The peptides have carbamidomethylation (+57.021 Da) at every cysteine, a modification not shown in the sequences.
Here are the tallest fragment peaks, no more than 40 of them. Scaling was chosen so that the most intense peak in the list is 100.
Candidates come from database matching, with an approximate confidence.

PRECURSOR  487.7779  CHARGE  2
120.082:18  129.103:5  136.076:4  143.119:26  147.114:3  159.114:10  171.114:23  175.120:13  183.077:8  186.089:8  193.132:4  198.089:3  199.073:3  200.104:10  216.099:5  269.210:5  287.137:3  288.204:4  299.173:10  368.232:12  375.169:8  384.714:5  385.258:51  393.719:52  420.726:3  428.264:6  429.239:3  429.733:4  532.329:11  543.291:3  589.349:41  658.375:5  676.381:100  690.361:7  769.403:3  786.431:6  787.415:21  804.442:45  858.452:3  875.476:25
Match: VAQSGFPLR
Est. probability: 0.99
Mods: none | Elemental formula: C44H71N13O12 | Backbone bonds with an ion: 8 of 8 | Taxon: Homo sapiens
Interpreted peaks: 120.082 (imm(F)); 143.119 (a2); 171.114 (b2); 175.120 (y1); 198.089 (internal-QS-H2O); 200.104 (internal-AQ); 216.099 (internal-QS); 287.137 (internal-AQS); 288.204 (y2); 299.173 (b3); 368.232 (y3-NH3); 385.258 (y3); 393.719 (y7-H2O^2); 429.239 (y8-H2O^2); 429.733 (y8-NH3^2); 532.329 (y4); 589.349 (y5); 658.375 (y6-H2O); 676.381 (y6); 786.431 (y7-H2O); 787.415 (y7-NH3); 804.442 (y7); 858.452 (y8-NH3); 875.476 (y8)

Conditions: Organism of origin: Homo sapiens. The technique used to fragment the peptides was HCD.